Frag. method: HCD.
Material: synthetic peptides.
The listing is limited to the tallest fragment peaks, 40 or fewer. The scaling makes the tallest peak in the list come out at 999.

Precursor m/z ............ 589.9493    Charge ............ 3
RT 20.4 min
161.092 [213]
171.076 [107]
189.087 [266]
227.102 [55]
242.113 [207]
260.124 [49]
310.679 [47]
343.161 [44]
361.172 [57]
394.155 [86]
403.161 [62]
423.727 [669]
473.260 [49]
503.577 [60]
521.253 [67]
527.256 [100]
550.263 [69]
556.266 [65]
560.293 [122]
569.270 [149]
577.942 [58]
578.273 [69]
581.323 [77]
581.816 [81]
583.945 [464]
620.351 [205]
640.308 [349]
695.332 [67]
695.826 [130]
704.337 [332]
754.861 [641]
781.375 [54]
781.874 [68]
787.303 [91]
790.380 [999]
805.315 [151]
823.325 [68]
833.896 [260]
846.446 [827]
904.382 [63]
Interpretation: TSATQC(cam)SSVPEPRYGK
Assignment confidence: firm
PTMs: carbamidomethylation on C6
Formula: C73H118N22O27S
Precursor mass error: +0.2 ppm
Intensity explained: 89%
Peak identities: 161.092 [a2+]; 171.076 [b2-H2O+]; 189.087 [b2+]; 227.102 [int. PE]; 242.113 [b3-H2O+]; 260.124 [b3+]; 310.679 [y5++]; 343.161 [b4-H2O+]; 361.172 [b4+]; 423.727 [y7++]; 473.260 [y8++]; 503.577 [y13+++]; 527.256 [y14+++]; 556.266 [y15+++]; 560.293 [y10++]; 583.945 [precursor-H2O+++]; 620.351 [y5+]; 640.308 [y11++]; 695.332 [y12-H2O++]; 695.826 [y12-NH3++]; 704.337 [y12++]; 754.861 [y13++]; 781.375 [y14-H2O++]; 781.874 [y14-NH3++]; 790.380 [y14++]; 805.315 [b8-H2O+]; 823.325 [b8+]; 833.896 [y15++]; 846.446 [y7+]; 904.382 [b9-H2O+]